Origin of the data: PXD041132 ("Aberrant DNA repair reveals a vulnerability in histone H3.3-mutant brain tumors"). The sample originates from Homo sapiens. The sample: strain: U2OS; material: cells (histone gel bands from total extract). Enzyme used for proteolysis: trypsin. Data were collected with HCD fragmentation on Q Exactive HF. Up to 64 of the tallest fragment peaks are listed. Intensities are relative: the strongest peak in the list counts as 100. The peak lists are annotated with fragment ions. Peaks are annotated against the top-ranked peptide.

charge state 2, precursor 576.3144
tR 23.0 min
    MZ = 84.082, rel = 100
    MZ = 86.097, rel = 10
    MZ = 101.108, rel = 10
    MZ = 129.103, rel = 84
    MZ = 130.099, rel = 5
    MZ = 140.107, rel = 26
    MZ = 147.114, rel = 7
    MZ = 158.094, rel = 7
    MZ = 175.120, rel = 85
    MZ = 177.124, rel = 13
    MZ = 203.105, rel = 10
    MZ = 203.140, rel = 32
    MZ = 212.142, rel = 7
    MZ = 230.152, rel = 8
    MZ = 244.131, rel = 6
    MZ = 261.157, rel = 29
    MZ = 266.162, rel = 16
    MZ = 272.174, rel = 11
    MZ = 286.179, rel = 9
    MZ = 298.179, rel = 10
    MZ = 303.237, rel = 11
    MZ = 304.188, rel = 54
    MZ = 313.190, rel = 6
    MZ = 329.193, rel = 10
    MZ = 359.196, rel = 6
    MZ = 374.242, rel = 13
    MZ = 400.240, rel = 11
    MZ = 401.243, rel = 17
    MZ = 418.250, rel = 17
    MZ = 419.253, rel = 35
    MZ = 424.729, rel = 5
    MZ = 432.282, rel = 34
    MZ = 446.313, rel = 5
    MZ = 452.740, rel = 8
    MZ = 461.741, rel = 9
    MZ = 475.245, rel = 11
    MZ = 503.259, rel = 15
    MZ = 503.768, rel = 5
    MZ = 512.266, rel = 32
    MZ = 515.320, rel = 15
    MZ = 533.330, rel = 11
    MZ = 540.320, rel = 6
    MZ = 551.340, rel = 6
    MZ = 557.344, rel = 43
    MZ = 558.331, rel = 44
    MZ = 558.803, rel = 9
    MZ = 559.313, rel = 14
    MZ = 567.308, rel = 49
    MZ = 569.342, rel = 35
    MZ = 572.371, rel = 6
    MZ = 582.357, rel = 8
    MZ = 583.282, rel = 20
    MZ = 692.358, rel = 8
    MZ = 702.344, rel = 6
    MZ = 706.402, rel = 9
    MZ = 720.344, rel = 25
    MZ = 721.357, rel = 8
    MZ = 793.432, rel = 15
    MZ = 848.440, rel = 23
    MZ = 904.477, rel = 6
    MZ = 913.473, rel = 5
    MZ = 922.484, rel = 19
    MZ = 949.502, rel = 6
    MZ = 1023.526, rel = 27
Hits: unassigned